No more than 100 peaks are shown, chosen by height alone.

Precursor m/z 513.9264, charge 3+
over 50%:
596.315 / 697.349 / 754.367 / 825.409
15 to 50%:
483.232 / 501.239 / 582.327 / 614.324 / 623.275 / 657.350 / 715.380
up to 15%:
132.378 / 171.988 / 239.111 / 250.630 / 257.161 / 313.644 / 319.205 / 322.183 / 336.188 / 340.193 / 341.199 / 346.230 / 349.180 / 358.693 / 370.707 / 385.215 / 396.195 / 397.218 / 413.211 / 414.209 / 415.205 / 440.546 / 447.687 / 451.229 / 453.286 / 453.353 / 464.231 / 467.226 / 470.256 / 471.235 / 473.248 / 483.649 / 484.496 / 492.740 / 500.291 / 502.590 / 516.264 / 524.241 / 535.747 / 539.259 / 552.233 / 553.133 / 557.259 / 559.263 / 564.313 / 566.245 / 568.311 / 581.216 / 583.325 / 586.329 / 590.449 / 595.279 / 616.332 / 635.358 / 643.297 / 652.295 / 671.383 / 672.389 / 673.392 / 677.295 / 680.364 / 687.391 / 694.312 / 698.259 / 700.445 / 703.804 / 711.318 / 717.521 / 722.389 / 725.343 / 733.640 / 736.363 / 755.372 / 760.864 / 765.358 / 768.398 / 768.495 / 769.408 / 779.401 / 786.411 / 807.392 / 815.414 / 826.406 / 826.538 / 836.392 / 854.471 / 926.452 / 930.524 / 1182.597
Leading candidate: HLYSLTAGDEIHAL
Probability: 0.99
Mods: none; Backbone bonds with an ion: 9 of 13; Protein match: Guanine nucleotide-binding protein subunit beta-like protein (PDIGIT_LOCUS3301, A0A9W4U5K9); Location: 226-239; Protein's organism: Periconia digitata; Measured neutral mass: 1538.757 Da; Termini: one end was not made by the enzyme; Stretches of unproven order: H1-Y3, H12-L14
Annotated peaks:
y3: 340.193
y4: 453.286
y5: 582.327
y6: 697.349
y6^2: 349.180
y7: 754.367
y8: 825.409
y8^2: 413.211
y9: 926.452
b3: 414.209
b4: 501.239
b5: 614.324
b6: 715.380
b7: 786.411
y5-H2O: 564.313
y7-H2O: 736.363
y8-H2O: 807.392
b3-H2O: 396.195
b4-H2O: 483.232
b5-H2O: 596.315
b7-H2O: 768.398
b11-H2O: 1182.597
a4: 473.248
a5: 586.329
int. EIHA: 451.229
y3 iso1: 341.199
y5 iso1: 583.325
y7 iso1: 755.372
b7-H2O iso1: 769.408
y8 iso1: 826.406

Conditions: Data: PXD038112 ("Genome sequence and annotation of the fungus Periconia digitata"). The sample originates from Periconia digitata. Sample conditions: strain: Y3 (CNCM I-4278); material: mycelium. Digestion of the proteins employed trypsin. Spectrometer: timsTOF Pro.